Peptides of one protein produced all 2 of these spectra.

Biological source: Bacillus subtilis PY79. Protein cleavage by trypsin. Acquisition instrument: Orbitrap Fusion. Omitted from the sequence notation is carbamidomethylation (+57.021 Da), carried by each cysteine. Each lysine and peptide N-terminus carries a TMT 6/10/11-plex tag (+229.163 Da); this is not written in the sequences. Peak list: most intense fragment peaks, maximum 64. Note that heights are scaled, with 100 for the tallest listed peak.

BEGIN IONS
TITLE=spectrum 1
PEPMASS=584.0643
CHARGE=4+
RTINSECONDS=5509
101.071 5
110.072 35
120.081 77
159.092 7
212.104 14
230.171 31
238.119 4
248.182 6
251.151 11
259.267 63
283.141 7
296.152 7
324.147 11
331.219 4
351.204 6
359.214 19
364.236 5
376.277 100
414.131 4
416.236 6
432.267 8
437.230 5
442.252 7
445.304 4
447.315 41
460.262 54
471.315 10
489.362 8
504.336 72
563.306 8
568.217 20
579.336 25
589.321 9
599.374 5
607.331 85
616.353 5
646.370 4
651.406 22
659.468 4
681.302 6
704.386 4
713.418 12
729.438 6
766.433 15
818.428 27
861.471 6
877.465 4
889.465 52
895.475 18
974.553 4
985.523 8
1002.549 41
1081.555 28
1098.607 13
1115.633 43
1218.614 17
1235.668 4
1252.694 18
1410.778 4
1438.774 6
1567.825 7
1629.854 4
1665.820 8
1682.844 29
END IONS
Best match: ETFPNALLHWEDFGAK, probability 0.99
Marked peaks:
y1 376.277
b3 607.331
immonium F 120.081
y3 504.336
b2 460.262
b6 889.465
b8 1115.633
y2 447.315
b7 1002.549
immonium H 110.072
tag ion 230.171
b12 1682.844
y7 1081.555
b5 818.428
a3 579.336
y4 651.406
internal-HWED 568.217
b1 359.214
b9 1252.694
y6 895.475
y8 1218.614
y5 766.433
internal-PN 212.104
b8-NH3 1098.607
internal-HW 324.147
internal-LH 251.151
b3-H2O 589.321
b12-NH3 1665.820
a2 432.267
b7-NH3 985.523
b11 1567.825
internal-HW-CO 296.152
b2-H2O 442.252
immonium W 159.092
internal-PNA 283.141
b10 1438.774
a6 861.471
internal-LLH 364.236
internal-LHW 437.230
y6-H2O 877.465
a7 974.553
b4 704.386
internal-PNALLH 646.370
a1 331.219
b9-NH3 1235.668
a10 1410.778
y12 1629.854

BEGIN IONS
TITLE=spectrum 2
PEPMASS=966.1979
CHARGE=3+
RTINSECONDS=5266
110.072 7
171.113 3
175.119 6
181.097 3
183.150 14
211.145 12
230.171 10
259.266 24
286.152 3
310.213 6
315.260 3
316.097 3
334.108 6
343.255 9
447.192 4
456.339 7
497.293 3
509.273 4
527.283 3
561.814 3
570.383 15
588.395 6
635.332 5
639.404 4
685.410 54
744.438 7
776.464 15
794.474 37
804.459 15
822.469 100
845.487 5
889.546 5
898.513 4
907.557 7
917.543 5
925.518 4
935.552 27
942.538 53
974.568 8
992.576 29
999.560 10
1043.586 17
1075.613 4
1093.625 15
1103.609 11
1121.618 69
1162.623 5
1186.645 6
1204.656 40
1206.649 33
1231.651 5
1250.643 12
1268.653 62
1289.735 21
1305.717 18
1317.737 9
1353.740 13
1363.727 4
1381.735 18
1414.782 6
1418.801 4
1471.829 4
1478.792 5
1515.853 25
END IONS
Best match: LLNDHLGEM(+15.99)LPIVYTPTVGTAIQR, probability 0.99
Marked peaks:
b5 822.469
b8 1121.618
b9 1268.653
b4 685.410
y9 942.538
b9-CH4SO 1204.656
a5 794.474
y11 1206.649
b7 992.576
b6 935.552
y14 1515.853
y12 1305.717
b10 1381.735
y10 1043.586
a8 1093.625
b3 570.383
b5-H2O 804.459
internal-LP-CO 183.150
a10 1353.740
b9-H2O 1250.643
internal-LP 211.145
b8-H2O 1103.609
tag ion 230.171
b10-CH4SO 1317.737
b1 343.255
b7-H2O 974.568
b2 456.339
immonium H 110.072
y7 744.438
a6 907.557
internal-PIV 310.213
y1 175.119
internal-GEM(+15.99) 334.108
y8 845.487
b6-H2O 917.543
b11 1478.792
b10-H2O 1363.727
y9-NH3 925.518
internal-LGEM(+15.99) 447.192
y13 1418.801
a1 315.260
y2-NH3 286.152
internal-PTVGTA 527.283
internal-GEM(+15.99)-H2O 316.097
internal-LG 171.113

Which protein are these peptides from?
NAD-dependent malic enzyme 3 (malS, O34389).

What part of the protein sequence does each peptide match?
LLNDHLGEMLPIVYTPTVGTAIQR (92-115), ETFPNALLHWEDFGAK (239-254).

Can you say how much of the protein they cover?
40 out of 566 residues (7%).